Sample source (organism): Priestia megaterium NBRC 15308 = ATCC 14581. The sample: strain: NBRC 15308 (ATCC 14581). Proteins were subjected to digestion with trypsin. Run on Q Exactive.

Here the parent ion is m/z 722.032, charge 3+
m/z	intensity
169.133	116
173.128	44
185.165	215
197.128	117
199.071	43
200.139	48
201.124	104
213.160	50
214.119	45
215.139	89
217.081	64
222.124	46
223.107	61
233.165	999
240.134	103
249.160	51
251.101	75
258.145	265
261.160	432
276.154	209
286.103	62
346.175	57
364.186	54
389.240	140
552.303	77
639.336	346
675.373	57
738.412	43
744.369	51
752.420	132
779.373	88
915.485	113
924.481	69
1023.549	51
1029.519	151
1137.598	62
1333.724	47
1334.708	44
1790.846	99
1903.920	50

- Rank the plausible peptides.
  LFISSESENKNYISYLEK
Probability correct: 99%
Lower-ranked matches: none close

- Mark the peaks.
  173.128 (internal IS-CO), 199.071 (internal SE-H2O), 201.124 (internal IS), 217.081 (internal SE), 223.107 (internal SY-CO), 233.165 (a_2), 251.101 (internal SY), 258.145 (y_2-H2O), 261.160 (b_2), 276.154 (y_2), 346.175 (internal YIS-H2O), 364.186 (internal YIS), 389.240 (y_3), 552.303 (y_4), 639.336 (y_5), 744.369 (y_12 2+), 752.420 (y_6), 915.485 (y_7), 1029.519 (y_8), 1790.846 (y_15), 1903.920 (y_16)

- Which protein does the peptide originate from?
  Glycosyl transferases group 1 family protein (BG04_3406, A0A0B6AVE4), residues 54 to 71.

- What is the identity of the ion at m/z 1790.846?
  Peak m/z 1790.846 -> y_15: the last 15 residues (SSESENKNYISYLEK), charge 1+.